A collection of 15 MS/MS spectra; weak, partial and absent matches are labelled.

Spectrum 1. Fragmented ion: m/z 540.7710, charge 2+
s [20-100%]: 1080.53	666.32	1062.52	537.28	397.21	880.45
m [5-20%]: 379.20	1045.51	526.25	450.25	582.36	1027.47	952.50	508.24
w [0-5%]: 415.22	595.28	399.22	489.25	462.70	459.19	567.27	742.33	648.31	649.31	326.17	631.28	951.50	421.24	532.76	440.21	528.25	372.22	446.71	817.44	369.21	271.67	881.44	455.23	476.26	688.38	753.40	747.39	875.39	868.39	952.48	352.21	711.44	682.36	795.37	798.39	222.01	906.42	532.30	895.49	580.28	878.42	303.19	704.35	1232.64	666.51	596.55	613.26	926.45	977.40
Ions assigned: 450.25: y(3) +FQR, 537.28: y(4) +S, 666.32: y(5) +E, 880.45: y(6) +K[hydroxyisobutyryl], 951.50: y(7) +A, 476.26: y(7)²⁺, 415.22: b(3) +EAK[hydroxyisobutyryl], 631.28: b(5) +ES, 906.42: b(7) +FQ, 648.31: y(5)-H2O, 649.31: y(5)-NH3, 397.21: b(3)-H2O, 526.25: b(4)-H2O, 878.42: a(7), 1080.53: precursor
Best match: EAK[hydroxyisobutyryl]ESFQR, probability 90%
Calculated mass: 1079.5247 Da
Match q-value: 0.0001
Stretches of unproven order: F6-Q7

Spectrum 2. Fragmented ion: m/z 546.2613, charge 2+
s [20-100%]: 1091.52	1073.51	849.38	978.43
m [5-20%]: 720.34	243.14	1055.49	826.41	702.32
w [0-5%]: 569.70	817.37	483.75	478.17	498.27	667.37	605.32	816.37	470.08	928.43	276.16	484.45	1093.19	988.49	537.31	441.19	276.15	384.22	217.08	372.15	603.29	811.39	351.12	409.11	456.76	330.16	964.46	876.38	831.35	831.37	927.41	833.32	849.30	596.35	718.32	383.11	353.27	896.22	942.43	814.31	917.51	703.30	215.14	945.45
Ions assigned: 605.32: y(4), 720.34: y(5) +D, 849.38: y(6) +E, 978.43: y(7) +E, 243.14: b(2) +LE, 816.37: b(6), 831.37: y(6)-H2O, 215.14: a(2), 1091.52: precursor
Best match: LEEDK[hydroxyisobutyryl]DEK, probability 90%
Calculated mass: 1090.5030 Da
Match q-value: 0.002
Stretches of unproven order: K5-D6, E7-K8

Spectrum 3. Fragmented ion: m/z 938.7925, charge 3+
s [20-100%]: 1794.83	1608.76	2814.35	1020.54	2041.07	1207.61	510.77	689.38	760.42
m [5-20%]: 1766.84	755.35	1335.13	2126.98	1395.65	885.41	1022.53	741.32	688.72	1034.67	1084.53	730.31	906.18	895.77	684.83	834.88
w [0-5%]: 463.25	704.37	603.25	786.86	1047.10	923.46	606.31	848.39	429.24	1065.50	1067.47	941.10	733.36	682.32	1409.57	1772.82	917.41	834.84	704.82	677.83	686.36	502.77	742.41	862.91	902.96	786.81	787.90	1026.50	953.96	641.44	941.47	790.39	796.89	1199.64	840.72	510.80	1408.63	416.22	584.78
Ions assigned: 689.38: y(7), 760.42: y(8) +A, 1020.54: y(10) +PY, 510.77: y(10)²⁺, 953.96: y(17)²⁺, 1408.63: b(14), 704.82: b(14)²⁺, 1608.76: b(15) +K[Lactyl], 1794.83: b(16) +W, 742.41: y(8)-H2O, 1766.84: a(16), 2814.35: precursor, 429.24: internal VEVT
Best match: GVEVTVGHEQEEGGK[Lactyl]WPYAGTAEAIK, probability 40%

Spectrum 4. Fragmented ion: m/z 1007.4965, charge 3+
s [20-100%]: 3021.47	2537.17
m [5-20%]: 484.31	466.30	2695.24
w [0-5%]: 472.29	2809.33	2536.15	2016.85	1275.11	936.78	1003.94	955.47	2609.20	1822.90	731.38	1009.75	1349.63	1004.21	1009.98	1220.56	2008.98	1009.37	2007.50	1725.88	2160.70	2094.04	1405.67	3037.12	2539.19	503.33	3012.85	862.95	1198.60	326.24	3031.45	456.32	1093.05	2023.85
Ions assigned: 472.29: y(4), 731.38: y(6) +C[Carbamidomethyl]V, 1725.88: y(15), 1822.90: y(16) +P, 955.47: y(17)²⁺ +S, 2094.04: y(19) +AL, 1198.60: b(11), 862.95: b(16)²⁺, 1275.11: b(23)²⁺, 1349.63: y(12)-H2O
Best match: HNAWYAALALSPGSK[hydroxyisobutyryl]AYSTDVC[Carbamidomethyl]VPISR, probability 25%

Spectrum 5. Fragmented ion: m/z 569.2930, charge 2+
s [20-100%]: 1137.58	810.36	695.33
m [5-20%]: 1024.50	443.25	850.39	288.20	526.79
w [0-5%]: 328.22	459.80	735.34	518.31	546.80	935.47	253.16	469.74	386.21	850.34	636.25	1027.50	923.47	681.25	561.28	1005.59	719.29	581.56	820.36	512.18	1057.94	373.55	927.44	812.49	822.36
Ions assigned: 288.20: y(2) +LR, 695.33: y(5) +YED, 810.36: y(6) +D, 1024.50: y(7) +K[hydroxyisobutyryl], 328.22: b(2) +LK[hydroxyisobutyryl], 443.25: b(3) +D, 850.39: b(6) +YED, 386.21: y(3)-NH3, 1137.58: precursor
Best match: LK[hydroxyisobutyryl]DYEDLR, probability 90%
Calculated mass: 1136.5714 Da
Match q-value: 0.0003
Stretches of unproven order: Y4-D6, L7-R8

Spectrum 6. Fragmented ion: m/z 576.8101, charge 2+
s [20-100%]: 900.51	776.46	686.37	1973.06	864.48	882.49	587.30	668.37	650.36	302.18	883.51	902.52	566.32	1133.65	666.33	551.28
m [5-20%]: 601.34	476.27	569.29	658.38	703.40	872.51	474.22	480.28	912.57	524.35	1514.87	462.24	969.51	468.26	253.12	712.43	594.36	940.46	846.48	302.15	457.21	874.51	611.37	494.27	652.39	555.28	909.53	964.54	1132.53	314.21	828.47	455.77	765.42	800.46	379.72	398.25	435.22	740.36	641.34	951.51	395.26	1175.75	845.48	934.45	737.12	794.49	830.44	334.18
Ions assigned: 253.12: y(2) +SF, 566.32: y(4) +VK[hydroxyisobutyryl], 776.46: y(6) +PI, 964.54: y(8) +TS, 474.22: b(5), 587.30: b(6) +I, 686.37: b(7) +V, 900.51: b(8) +K[hydroxyisobutyryl], 494.27: b(9)²⁺ +S, 379.72: y(6)-H2O²⁺, 845.48: y(7)-H2O, 569.29: b(6)-H2O, 668.37: b(7)-H2O, 882.49: b(8)-H2O, 969.51: b(9)-H2O, 658.38: a(7), 872.51: a(8), 314.21: internal VK[hydroxyisobutyryl], 524.35: internal PIVK[hydroxyisobutyryl], 611.37: internal PIVK[hydroxyisobutyryl]S
Best match: TSTSPIVK[hydroxyisobutyryl]SF, probability 90%
Calculated mass: 1151.6074 Da
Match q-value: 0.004
Stretches of unproven order: T1-S2, T3-S4

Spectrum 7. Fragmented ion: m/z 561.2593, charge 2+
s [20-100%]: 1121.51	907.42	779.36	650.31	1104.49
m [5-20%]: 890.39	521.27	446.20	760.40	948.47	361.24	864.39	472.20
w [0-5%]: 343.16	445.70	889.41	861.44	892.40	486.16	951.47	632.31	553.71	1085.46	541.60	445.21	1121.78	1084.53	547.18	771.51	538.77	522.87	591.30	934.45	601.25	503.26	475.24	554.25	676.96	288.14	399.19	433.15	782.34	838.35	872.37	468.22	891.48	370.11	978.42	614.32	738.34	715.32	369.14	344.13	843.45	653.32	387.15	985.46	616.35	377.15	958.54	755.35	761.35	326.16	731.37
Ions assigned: 361.24: y(2) +K[hydroxyisobutyryl]K, 521.27: y(3) +C[Carbamidomethyl], 650.31: y(4) +E, 779.36: y(5) +E, 907.42: y(6) +Q, 343.16: b(3) +DVQ, 472.20: b(4) +E, 601.25: b(5) +E, 503.26: y(3)-H2O, 632.31: y(4)-H2O, 761.35: y(5)-H2O, 889.41: y(6)-H2O, 890.39: y(6)-NH3, 445.21: y(6)-H2O²⁺, 445.70: y(6)-NH3²⁺, 1121.51: precursor, 369.14: internal QEE-H2O, 387.15: internal QEE, 547.18: internal QEEC[Carbamidomethyl]
Best match: DVQEEC[Carbamidomethyl]K[hydroxyisobutyryl]K, probability 80%; alternatively DVQEEC[Carbamidomethyl]KK[hydroxyisobutyryl], probability 10%
Localization is not certain.

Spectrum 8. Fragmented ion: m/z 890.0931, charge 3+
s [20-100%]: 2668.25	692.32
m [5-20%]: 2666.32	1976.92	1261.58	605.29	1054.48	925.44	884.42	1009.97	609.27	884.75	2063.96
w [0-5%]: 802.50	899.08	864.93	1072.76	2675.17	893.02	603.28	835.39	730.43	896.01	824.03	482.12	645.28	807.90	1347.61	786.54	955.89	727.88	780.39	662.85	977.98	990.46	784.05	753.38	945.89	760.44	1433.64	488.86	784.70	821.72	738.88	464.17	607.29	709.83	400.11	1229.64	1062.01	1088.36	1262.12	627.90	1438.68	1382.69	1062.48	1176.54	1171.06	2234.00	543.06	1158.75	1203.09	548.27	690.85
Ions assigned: 548.27: y(5), 605.29: y(6) +G, 692.32: y(7) +S, 1054.48: y(10) +YAQ, 609.27: y(11)²⁺ +Y, 807.90: b(13)²⁺, 1976.92: b(16) +YAQ, 2063.96: b(17) +S, 1261.58: b(22)²⁺, 884.42: precursor-NH3³⁺, 2668.25: precursor
Best match: QHVFPAEK[hydroxyisobutyryl]EVAEYYAQSGNSAEK, probability 30%

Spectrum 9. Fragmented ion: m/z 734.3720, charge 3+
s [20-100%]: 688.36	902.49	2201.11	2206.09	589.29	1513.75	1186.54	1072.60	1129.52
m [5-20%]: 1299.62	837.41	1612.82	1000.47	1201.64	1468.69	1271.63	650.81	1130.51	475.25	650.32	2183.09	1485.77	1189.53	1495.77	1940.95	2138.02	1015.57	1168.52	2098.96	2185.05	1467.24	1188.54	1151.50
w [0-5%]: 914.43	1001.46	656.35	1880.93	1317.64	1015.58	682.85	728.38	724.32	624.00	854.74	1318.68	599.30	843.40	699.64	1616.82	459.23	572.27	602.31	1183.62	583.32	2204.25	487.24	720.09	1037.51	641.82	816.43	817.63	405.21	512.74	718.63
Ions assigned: 475.25: y(4), 589.29: y(5) +N, 688.36: y(6) +V, 902.49: y(7) +K[hydroxyisobutyryl], 1015.58: y(8) +L, 1072.60: y(9) +G, 1201.64: y(10) +E, 682.85: y(11)²⁺ +Y, 724.32: b(6), 837.41: b(7) +L, 1000.47: b(8) +Y, 1129.52: b(9) +E, 1186.54: b(10) +G, 1299.62: b(11) +L, 650.32: b(11)²⁺, 1513.75: b(12) +K[hydroxyisobutyryl], 1612.82: b(13) +V, 1940.95: b(16) +NDV, 572.27: y(5)-NH3, 1183.62: y(10)-H2O, 1168.52: b(10)-H2O, 1271.63: a(11), 728.38: precursor-H2O³⁺, 2201.11: precursor
Best match: SQELHELYEGLK[hydroxyisobutyryl]VNDVNK, probability 90%
Calculated mass: 2200.1012 Da
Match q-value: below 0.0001
Stretches of unproven order: S1-E6, D15-V16, N17-K18

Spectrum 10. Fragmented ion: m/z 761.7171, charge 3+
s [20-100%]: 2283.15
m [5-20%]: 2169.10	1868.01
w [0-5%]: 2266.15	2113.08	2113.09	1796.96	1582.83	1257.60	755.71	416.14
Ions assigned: 1257.60: y(10), 1582.83: y(13) +LLV, 1796.96: y(14) +K[hydroxyisobutyryl], 1868.01: y(15) +A, 2169.10: y(18) +GDE, 416.14: b(5), 755.71: precursor-H2O³⁺, 2283.15: precursor
Best match: GGGDEAK[hydroxyisobutyryl]LLVVDKETDEFFK, probability 40%

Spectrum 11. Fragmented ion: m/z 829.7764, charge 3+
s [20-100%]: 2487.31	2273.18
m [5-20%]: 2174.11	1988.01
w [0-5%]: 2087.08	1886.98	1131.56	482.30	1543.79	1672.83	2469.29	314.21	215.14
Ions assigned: 2174.11: y(22), 2273.18: y(23) +V, 314.21: b(2) +K[hydroxyisobutyryl]V, 2487.31: precursor
Best match: K[hydroxyisobutyryl]VC[Carbamidomethyl]IVGSGNWGSAIAKIVGSNAGR, probability 40%

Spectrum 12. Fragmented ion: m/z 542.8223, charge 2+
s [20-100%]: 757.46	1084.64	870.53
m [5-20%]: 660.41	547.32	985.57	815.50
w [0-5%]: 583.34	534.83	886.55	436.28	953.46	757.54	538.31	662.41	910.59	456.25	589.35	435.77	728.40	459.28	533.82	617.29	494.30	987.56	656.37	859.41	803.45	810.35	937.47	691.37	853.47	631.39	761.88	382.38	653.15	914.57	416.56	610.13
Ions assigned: 547.32: y(4), 660.41: y(5) +I, 757.46: y(6) +P, 870.53: y(7) +L, 435.77: y(7)²⁺, 985.57: y(8) +D, 538.31: b(5), 533.82: precursor-H2O²⁺, 1084.64: precursor
Best match: VDLPIK[hydroxyisobutyryl]SAR, probability 90%
Calculated mass: 1083.6288 Da
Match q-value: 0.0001
Stretches of unproven order: K6-R9

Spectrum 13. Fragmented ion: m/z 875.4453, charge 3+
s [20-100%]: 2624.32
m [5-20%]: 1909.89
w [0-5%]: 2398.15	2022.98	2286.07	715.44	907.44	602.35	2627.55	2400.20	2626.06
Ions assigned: 907.44: y(7), 1909.89: y(15), 2022.98: y(16) +I, 2398.15: y(19) +IDF, 602.35: b(5), 715.44: b(6) +I, 2624.32: precursor
Best match: LIIDFIPNHTSDK[hydroxyisobutyryl]HPWFQSSR, probability 30%

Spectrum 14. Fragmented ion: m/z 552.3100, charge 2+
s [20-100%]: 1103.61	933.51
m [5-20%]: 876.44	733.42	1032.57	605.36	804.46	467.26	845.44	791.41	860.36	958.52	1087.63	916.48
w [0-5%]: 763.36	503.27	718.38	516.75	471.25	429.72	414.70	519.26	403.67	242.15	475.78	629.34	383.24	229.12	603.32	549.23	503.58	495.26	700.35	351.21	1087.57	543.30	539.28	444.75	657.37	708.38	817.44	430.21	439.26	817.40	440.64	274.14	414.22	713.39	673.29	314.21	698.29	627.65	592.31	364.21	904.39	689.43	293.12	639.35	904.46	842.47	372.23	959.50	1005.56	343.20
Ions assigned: 605.36: y(4), 733.42: y(5) +Q, 804.46: y(6) +A, 933.51: y(7) +E, 467.26: y(7)²⁺, 1032.57: y(8) +V, 713.39: b(6), 916.48: y(7)-NH3, 543.30: precursor-H2O²⁺, 1103.61: precursor
Best match: AVEAQK[hydroxyisobutyryl]LMK, probability 65%; alternatively AVEAQKLMK[hydroxyisobutyryl], probability 25%
Localization is not certain.

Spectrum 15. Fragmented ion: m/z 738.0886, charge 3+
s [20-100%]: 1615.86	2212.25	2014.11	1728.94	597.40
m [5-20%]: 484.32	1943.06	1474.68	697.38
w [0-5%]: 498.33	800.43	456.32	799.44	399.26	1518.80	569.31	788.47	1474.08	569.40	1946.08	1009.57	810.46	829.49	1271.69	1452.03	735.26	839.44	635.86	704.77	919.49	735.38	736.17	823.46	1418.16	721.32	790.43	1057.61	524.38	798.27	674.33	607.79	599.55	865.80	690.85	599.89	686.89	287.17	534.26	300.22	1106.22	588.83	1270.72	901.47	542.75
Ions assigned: 569.31: y(5), 697.38: y(6) +Q, 810.46: y(7) +I, 635.86: y(11)²⁺, 1518.80: y(13) +FT, 1615.86: y(14) +P, 1728.94: y(15) +L, 1943.06: y(16) +K[hydroxyisobutyryl], 2014.11: y(17) +A, 484.32: b(4), 597.40: b(5) +L, 799.44: y(14)-H2O²⁺, 2212.25: precursor, 399.26: internal AK[hydroxyisobutyryl]L, 498.33: internal VAK[hydroxyisobutyryl]L
Best match: VVAK[hydroxyisobutyryl]LPFTPLSYIQGLSHR, probability 90%
Calculated mass: 2211.2416 Da
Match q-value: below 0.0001
Stretches of unproven order: F7-T8, P9-Y12, G15-R19

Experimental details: The sample is from Mus musculus. Protease for the digest: trypsin. What were the spectra measured on? timsTOF Pro. The peak lists were processed by MaxQuant, which moves fragments of known charge to their 1+ m/z.